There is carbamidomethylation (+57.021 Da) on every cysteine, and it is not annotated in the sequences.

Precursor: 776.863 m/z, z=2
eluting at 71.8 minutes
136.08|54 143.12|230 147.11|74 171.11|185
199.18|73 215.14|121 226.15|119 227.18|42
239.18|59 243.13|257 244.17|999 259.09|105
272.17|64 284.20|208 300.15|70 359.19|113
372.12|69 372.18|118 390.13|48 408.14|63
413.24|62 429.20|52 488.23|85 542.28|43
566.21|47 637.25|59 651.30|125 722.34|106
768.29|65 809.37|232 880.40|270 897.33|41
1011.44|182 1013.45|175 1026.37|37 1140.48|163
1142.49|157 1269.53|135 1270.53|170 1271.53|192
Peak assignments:
y1 +K	147.11
y2 +P	244.17
y3 +D	359.19
y4 +E	488.23
y5 +Y	651.30
y6 +A	722.34
y7 +S	809.37
y8 +A	880.40
y9 +M	1011.44
y10 +E	1140.48
y11 +E	1269.53
b2 +GL	171.11
b3 +I	284.20
b4 +E	413.24
b5 +E	542.28
y2-H2O	226.15
a2	143.12
internal LI-CO	199.18
internal IE-CO	215.14
internal LI	227.18
internal IE	243.13
internal EE	259.09
internal EEM-H2O	372.12
internal IEE	372.18
internal EEM	390.13
internal YED	408.14
imm. Y	136.08
y11 M+1	1270.53
y11 M+2	1271.53
Rank 1: GLIEEMASAYEDPK
Estimated confidence: 99%
Could also be: none close
Modifications: none | Elemental formula: C67H105N15O25S | Explained intensity: 85% | Bonds covered: 12 of 13 | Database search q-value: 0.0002 | Taxon: Escherichia coli | Order taken from the database: G1-L2

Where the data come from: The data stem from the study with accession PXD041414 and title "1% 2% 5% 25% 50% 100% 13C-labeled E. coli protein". The sample analysed here came from Escherichia coli. E. coli grown in M9 with 12C/13C glucose mixes; TCA-acetone protein extraction, FASP trypsin digestion; UltiMate 3000 nanoLC with Orbitrap Fusion Tribrid, data-dependent acquisition. Protein digestion was performed with trypsin. Acquired on Orbitrap Fusion with HCD.